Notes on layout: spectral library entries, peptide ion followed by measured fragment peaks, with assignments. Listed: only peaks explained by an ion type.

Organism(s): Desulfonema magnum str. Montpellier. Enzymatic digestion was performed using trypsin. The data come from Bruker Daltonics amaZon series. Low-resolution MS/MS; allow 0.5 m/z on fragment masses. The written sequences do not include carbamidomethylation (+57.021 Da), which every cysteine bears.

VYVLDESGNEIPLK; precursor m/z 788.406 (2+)
357.3(100%) y3
362.2(13%) b3
470.3(35%) y4
713.5(20%) y6
719.5(15%) b6
806.5(19%) b7
857.6(39%) y8
863.3(15%) b8
986.6(23%) y9
1101.4(28%) y10
1201.6(23%) b11-H2O
1219.8(81%) b11
1220.7(31%) b11 iso1
Confidence: 99%

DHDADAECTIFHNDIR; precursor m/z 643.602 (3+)
224.9(6%) a2
288.1(65%) y2
554.2(7%) b5
588.2(16%) y9^2+
599.4(15%) y15-H2O^3+
605.5(16%) y15^3+
636.2(14%) y5-H2O
637.7(86%) prec-H2O^3+
706.6(8%) b12^2+
781.3(12%) y13^2+
821.3(100%) b14^2+
838.9(32%) y14^2+
1128.4(5%) b10
1526.3(11%) b13
1623.7(32%) b14-H2O
Confidence: 99%